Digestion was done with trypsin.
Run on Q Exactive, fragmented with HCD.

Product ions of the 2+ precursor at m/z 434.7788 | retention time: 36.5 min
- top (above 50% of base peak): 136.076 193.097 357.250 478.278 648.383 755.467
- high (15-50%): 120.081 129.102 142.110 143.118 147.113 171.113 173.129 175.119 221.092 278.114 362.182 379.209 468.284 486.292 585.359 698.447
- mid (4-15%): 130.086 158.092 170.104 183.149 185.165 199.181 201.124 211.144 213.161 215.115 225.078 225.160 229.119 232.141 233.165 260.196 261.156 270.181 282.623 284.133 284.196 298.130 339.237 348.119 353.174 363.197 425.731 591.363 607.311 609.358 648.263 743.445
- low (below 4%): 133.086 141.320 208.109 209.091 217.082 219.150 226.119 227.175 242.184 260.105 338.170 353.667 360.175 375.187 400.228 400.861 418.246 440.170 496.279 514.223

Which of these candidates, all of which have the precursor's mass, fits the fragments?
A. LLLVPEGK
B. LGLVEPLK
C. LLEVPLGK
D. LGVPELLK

Option: B; peptide: LGLVEPLK. Count of matched b and y ions: 3 for A, 10 for B, 3 for C and 8 for D.

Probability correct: 0.99
Ions assigned: 147.11 y1, 260.20 y2, 357.25 y3, 486.29 y4, 585.36 y5, 698.45 y6, 755.47 y7, 171.11 b2, 284.20 b3, 609.36 b6, 129.10 y1-H2O, 130.09 y1-NH3, 242.18 y2-H2O, 339.24 y3-H2O, 468.28 y4-H2O, 143.12 a2, 270.18 GLV internal